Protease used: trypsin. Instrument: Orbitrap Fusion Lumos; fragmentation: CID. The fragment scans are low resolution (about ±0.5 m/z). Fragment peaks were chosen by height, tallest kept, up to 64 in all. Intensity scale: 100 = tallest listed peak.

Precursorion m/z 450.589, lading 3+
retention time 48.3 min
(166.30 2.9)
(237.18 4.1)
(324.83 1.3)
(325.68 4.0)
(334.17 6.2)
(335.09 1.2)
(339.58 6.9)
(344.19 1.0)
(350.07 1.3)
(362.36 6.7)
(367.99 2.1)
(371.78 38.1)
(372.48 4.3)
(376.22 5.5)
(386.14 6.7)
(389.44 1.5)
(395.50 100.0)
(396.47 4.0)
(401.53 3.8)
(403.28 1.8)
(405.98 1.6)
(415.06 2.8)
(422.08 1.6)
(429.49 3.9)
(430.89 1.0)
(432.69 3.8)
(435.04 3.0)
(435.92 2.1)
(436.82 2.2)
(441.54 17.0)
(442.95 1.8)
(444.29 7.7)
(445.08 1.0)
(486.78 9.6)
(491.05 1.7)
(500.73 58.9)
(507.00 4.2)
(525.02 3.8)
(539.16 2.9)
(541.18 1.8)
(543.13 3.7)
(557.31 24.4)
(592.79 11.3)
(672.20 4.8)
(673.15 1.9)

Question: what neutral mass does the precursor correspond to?
Multiplying (m/z − 1.00728) by 3 gives a neutral mass of 1348.745 Da.

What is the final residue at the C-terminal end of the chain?
Phenylalanine (F).

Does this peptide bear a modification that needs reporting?
Reportable modification: yes; a TMT 6/10/11-plex tag on the N-terminus.

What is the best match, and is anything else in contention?
* [+229.1629]-TLPHGAGHLAF (secure, 99%)

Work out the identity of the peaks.
b10^3 395.50, b8^2 500.73, b9^3 371.78, b9^2 557.31, b10^2 592.79, b2 444.29, y7 672.20, y2 237.18, y7 isotope 673.15